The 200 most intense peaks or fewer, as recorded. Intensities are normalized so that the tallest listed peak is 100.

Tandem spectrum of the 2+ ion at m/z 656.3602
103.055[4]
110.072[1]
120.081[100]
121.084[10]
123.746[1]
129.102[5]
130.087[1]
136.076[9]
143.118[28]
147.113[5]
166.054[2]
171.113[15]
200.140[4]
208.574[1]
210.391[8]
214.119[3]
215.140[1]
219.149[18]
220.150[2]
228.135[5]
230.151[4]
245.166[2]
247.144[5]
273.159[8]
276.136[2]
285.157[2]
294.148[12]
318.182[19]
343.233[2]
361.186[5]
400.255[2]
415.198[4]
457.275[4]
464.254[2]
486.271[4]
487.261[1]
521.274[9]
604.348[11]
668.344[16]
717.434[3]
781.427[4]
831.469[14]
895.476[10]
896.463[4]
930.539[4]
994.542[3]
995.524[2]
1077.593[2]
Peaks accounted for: y1 +K (147.113), y2 +M(+15.99) (294.148), y4 +GI (464.254), y5 +G (521.274), y6 +F (668.344), y7 +I (781.427), y8 +N (895.476), y9 +V (994.542), b2 +GI (171.113), b3 +F (318.182), y1-H2O (129.102), y1-NH3 (130.087), y2-CH4SO (230.151), y2-H2O (276.136), y3-CH4SO (343.233), y4-CH4SO (400.255), y5-CH4SO (457.275), y6-CH4SO (604.348), y7-CH4SO (717.434), y8-CH4SO (831.469), y9-CH4SO (930.539), a2 (143.118), internal-NI-CO (200.140), internal-VN (214.119), internal-FV-CO (219.149), internal-NI (228.135), internal-FV (247.144), internal-FVN (361.186), immonium F (120.081), immonium F 13C (121.084), internal-FV-CO 13C (220.150)
Peptide call: GIFVNIFGGIM(+15.99)K - firm
Elemental formula: C62H98N14O15S
Precursor mass error: +0.1 ppm
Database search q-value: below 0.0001
From protein: Succinate--CoA ligase [ADP-forming] subunit beta (sucC, P80886)
Residues: 313-324
Taxon: Bacillus subtilis

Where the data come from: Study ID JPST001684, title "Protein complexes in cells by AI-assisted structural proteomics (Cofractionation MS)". The sample analysed here came from Bacillus subtilis subsp. subtilis str. 168. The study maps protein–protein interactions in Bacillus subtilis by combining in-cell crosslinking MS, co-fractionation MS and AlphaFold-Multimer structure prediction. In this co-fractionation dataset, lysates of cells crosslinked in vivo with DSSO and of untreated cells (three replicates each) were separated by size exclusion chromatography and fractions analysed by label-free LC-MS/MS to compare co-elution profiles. Digestion enzyme: trypsin. Instrument = Q Exactive.